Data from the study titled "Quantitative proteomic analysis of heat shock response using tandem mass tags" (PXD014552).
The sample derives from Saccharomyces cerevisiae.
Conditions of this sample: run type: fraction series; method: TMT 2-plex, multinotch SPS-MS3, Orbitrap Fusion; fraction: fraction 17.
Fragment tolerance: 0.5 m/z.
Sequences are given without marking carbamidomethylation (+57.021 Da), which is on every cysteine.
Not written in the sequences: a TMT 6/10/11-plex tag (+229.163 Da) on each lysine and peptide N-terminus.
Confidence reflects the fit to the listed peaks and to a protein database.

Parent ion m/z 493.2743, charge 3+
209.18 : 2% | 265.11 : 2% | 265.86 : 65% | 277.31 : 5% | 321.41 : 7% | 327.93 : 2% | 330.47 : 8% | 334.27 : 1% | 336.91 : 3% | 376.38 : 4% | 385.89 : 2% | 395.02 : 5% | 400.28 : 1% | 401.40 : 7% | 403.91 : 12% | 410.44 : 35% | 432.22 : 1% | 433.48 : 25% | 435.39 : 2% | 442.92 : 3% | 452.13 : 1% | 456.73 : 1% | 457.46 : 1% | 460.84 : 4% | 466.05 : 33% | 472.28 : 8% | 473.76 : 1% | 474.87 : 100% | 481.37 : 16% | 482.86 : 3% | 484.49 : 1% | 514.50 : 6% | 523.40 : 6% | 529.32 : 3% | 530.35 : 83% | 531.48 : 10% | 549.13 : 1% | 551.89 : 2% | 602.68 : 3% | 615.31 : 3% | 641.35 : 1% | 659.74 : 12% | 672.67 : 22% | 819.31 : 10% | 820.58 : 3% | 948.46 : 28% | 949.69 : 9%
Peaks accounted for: 376.38 = y1 +K, 433.48 = y2 +G, 530.35 = y3 +P, 265.86 = y3++, 659.74 = y4 +E, 330.47 = y4++, 403.91 = y5++ +M(ox), 482.86 = y7++ +TG, 615.31 = b4, 672.67 = b5 +G, 336.91 = b5++, 819.31 = b6 +M(ox), 410.44 = b6++, 948.46 = b7 +E, 474.87 = b7++, 523.40 = b8++ +P, 551.89 = b9++ +G, 395.02 = y5-H2O++, 401.40 = b6-H2O++, 466.05 = b7-H2O++, 531.48 = y3 isotope
Candidate peptides: {"AVNTGM(ox)EPGK": "near certain"}
PTMs: oxidation on M6; Calculated mass: 1476.8012 Da; Protein match: Large ribosomal subunit protein uL10 (RPP0, P05317); Residues: 123-132; Observed mass: 1476.801 Da; Residues whose order the peaks leave open: A1-N3